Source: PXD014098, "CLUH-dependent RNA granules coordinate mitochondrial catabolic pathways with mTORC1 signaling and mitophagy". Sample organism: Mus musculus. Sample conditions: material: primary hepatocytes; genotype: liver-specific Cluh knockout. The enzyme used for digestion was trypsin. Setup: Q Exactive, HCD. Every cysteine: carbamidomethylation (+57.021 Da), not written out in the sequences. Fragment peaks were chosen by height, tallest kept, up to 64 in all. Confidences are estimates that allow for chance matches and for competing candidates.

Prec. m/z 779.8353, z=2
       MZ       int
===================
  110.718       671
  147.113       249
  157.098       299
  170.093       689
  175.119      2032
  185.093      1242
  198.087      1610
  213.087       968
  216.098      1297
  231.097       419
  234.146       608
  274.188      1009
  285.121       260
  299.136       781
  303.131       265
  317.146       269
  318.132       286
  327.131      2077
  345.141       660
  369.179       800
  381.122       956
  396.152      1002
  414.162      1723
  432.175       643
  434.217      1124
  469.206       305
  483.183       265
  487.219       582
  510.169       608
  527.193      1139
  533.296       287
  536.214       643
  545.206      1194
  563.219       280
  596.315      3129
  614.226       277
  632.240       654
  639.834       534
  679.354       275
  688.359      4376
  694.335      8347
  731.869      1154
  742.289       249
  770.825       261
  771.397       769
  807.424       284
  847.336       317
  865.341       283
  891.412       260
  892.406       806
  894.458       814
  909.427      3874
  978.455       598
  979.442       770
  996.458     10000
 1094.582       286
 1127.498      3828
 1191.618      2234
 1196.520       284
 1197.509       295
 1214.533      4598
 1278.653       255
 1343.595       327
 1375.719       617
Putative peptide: GGTESMSQSPYCVR, firm, 99%
Modified residues: only the fixed ones; Backbone bonds with an ion: 9 of 13; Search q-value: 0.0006; Neutral mass: 1557.656 Da; Specificity: one end was not made by the enzyme; Order taken from the database: G1-T3, Q8-S9, P10-Y11
Labelled peaks:
| m/z | ion |
|---|---|
| 175.119 | y1 |
| 274.188 | y2 |
| 434.217 | y3 |
| 694.335 | y5 |
| 909.427 | y7 |
| 996.458 | y8 |
| 1127.498 | y9 |
| 1214.533 | y10 |
| 216.098 | b3 |
| 345.141 | b4 |
| 432.175 | b5 |
| 563.219 | b6 |
| 865.341 | b9 |
| 891.412 | y7-H2O |
| 892.406 | y7-NH3 |
| 978.455 | y8-H2O |
| 1196.520 | y10-H2O |
| 1197.509 | y10-NH3 |
| 198.087 | b3-H2O |
| 327.131 | b4-H2O |
| 414.162 | b5-H2O |
| 545.206 | b6-H2O |
| 632.240 | b7-H2O |
| 317.146 | a4 |
| 770.825 | precursor-H2O 2+ |
| 157.098 | int. SP-CO |
| 185.093 | int. SP |
| 213.087 | int. TE-H2O |
| 231.097 | int. TE |
| 285.121 | int. SQS-H2O |
| 303.131 | int. SQS |
| 318.132 | int. TES |